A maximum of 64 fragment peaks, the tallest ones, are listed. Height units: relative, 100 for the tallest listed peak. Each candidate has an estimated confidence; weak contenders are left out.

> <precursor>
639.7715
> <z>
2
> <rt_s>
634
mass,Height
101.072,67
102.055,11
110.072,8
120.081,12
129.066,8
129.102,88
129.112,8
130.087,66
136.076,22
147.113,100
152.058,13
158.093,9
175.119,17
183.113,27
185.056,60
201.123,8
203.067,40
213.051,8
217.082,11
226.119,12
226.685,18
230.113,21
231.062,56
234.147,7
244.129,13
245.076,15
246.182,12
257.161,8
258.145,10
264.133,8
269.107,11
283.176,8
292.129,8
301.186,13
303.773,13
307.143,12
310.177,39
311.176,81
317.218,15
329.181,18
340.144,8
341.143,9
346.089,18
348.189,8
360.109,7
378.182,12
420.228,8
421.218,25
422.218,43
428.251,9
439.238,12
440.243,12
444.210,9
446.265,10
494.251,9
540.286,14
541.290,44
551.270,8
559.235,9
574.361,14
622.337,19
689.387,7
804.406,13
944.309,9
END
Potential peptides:
- DDDEDDKEAVK - 0.99
Theoretical neutral mass: 1277.5259 Da
Matched intensity: 38%
Backbone bonds with an ion: 9 of 10
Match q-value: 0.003
Cleavage: one end was not made by the enzyme
Peak labels:
* 102.055 = imm E
* 129.102 = y_1-H2O
* 130.087 = y_1-NH3
* 147.113 = y_1
* 203.067 = a_2
* 213.051 = b_2-H2O
* 231.062 = b_2
* 246.182 = y_2
* 317.218 = y_3
* 329.181 = internal KEA
* 346.089 = b_3
* 428.251 = y_4-H2O
* 444.210 = internal DKEA
* 446.265 = y_4
* 574.361 = y_5
* 689.387 = y_6
* 804.406 = y_7
* 944.309 = b_8-H2O

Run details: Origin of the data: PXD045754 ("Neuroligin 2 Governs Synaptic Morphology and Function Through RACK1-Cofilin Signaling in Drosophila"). In terms of species, the sample is from Drosophila melanogaster. Sample details: extract: affinity pull-down. Proteins were proteolysed with trypsin. Mass spectrometer Q Exactive, fragmentation HCD.